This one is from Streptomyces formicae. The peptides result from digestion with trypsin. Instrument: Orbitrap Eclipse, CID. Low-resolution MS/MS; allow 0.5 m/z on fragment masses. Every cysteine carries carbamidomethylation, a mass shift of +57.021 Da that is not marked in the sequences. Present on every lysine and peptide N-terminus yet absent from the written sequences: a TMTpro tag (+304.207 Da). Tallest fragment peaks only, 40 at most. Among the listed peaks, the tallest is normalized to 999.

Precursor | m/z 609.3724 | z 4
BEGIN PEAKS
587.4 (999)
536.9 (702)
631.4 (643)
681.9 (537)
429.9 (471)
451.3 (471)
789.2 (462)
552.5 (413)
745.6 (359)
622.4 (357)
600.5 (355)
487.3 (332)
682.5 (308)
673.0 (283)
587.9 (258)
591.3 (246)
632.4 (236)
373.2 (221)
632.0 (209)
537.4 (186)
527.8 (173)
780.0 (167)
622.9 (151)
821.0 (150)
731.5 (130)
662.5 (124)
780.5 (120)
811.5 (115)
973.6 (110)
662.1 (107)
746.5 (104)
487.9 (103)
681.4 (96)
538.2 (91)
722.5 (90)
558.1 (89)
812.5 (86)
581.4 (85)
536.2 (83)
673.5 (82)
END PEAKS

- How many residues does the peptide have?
  Length: 17 residues.

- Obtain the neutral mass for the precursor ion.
  It is 2433.460 Da, since (m/z − 1.00728) × 4 gives that value.

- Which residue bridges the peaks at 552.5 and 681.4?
  Observed 128.9, residue mass 129.0, matched to glutamate (E).

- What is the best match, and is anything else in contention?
  DVLLLDVTPLSLGIETK (confident, 99%)

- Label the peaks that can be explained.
  y_1 +K at 451.3, y_2 +T at 552.5, y_3 +E at 681.4, y_9^2+ at 631.4, y_10^2+ +T at 681.9, y_11^2+ +V at 731.5, y_12^2+ +D at 789.2, b_4 at 745.6, b_6 +LD at 973.6, b_8^2+ +VT at 587.4, b_13^2+ at 821.0, b_4 isotope at 746.5